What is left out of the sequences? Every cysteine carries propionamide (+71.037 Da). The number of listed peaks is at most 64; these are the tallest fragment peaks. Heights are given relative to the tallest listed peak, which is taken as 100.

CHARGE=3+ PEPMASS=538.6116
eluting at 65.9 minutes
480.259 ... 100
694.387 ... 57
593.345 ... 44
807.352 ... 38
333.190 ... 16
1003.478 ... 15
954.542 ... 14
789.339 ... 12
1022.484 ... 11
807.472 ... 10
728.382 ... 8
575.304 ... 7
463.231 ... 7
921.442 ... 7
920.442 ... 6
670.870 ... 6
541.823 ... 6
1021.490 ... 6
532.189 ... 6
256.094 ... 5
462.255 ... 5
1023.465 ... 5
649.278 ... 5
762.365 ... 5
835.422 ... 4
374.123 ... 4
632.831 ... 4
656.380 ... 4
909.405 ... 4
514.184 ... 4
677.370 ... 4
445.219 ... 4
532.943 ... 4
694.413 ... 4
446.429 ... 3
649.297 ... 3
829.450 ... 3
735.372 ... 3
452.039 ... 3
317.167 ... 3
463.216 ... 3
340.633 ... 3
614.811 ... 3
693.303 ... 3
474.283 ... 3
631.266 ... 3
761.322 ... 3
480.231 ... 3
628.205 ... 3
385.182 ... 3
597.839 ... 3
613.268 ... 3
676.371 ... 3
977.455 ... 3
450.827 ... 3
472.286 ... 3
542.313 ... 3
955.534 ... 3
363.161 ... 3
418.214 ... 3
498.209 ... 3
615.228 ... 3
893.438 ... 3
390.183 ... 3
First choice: GTDEEKFITIFGTR
Assignment confidence: high
Modified residues: none; Formula: C72H112N18O24; Theoretical neutral mass: 1612.8097 Da; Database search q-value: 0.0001; Protein: Annexin A5 (ANXA5, P08758); Residues: 188-201; Organism: Homo sapiens; Neutral mass: 1612.813 Da; Peptide ends: one end was not made by the enzyme
Peak assignments:
b3-H2O 256.094
y3 333.190
internal DEE 374.123
y4-H2O 462.255
y4-NH3 463.231
y4 480.259
b5-H2O 514.184
b5 532.189
prec-NH3^3 532.943
y9^2 541.823
y5 593.345
y10-NH3^2 597.839
y11^2 670.870
y6-H2O 676.371
y6-NH3 677.370
y6 694.387
y12^2 728.382
b7-H2O 789.339
b7 807.352
y7 807.472
b8 920.442
b8 13C 921.442
y8 954.542
b9-H2O 1003.478
b9 1021.490

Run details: Origin (species): Homo sapiens. Recorded for this sample: material: cerebral cortex; clinical group: Alzheimer disease; extract: sarkosyl-insoluble fraction. Digestion enzyme: trypsin. MS used: timsTOF Pro.